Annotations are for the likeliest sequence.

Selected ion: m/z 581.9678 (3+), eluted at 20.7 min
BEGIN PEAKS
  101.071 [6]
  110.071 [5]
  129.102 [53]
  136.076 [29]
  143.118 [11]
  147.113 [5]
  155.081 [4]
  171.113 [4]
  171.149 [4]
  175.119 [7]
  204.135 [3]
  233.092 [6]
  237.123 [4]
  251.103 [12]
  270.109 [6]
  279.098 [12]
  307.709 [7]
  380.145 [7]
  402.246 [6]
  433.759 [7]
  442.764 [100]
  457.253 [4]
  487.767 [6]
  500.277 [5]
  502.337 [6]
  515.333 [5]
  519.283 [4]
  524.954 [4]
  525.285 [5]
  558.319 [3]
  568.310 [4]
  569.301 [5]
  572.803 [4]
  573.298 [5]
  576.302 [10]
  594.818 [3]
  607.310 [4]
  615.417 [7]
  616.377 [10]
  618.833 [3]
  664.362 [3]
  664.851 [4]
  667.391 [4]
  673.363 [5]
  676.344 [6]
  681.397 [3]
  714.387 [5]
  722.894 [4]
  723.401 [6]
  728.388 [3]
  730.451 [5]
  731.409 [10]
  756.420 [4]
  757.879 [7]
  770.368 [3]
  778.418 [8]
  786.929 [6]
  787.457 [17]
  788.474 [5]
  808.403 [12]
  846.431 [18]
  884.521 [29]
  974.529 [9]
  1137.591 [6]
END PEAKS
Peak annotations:
m/z 175.119: y1 +R
m/z 402.246: y3 +LN
m/z 515.333: y4 +L
m/z 616.377: y5 +T
m/z 731.409: y6 +D
m/z 846.431: y7 +D
m/z 974.529: y8 +K
m/z 487.767: y8 2+
m/z 1137.591: y9 +Y
m/z 569.301: y9 2+
m/z 618.833: y10 2+ +V
m/z 676.344: y11 2+ +D
m/z 757.879: y12 2+ +Y
m/z 808.403: y13 2+ +T
m/z 607.310: b5
m/z 770.368: b6 +Y
m/z 380.145: int TYD
m/z 136.076: imm(Y)
Shortlist: {"KTYDVYKDDTLLNR": "99%"}
Modifications: none; Formula: C77H122N20O26; Monoisotopic mass: 1742.8839 Da; Bonds covered: 12 of 13; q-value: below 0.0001; Organism: Akkermansia muciniphila

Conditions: The biological source of the sample is Akkermansia muciniphila ATCC BAA-835. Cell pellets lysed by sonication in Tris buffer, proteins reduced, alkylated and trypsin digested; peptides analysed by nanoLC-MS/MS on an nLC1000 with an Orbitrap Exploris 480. Sample conditions: strain: MucT (ATCC BAA-835); material: cells; medium: basal medium; treatment: vehicle control; time: 21 h. Cleavage enzyme: trypsin. Recorded with HCD fragmentation (instrument: Orbitrap Exploris 480).